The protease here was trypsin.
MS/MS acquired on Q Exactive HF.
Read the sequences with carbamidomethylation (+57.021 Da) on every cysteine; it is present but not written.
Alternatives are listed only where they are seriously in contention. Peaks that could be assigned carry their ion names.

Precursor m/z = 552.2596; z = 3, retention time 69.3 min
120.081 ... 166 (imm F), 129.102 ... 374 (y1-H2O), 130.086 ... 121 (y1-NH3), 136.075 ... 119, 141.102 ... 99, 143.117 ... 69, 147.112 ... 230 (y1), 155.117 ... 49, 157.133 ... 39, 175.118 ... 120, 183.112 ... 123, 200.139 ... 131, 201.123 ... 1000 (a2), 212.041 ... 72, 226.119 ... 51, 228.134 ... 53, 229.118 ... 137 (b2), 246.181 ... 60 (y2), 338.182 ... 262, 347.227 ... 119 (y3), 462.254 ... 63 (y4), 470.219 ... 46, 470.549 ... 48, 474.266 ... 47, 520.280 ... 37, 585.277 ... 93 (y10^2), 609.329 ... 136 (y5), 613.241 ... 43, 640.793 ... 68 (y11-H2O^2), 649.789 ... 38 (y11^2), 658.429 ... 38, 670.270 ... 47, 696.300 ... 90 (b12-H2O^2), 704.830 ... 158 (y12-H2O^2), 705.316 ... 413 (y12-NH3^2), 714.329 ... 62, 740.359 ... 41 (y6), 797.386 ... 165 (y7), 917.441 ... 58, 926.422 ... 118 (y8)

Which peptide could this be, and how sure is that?
DLQEDKEGMFDTVK
Conf.: confident, 99%
Next best: nothing close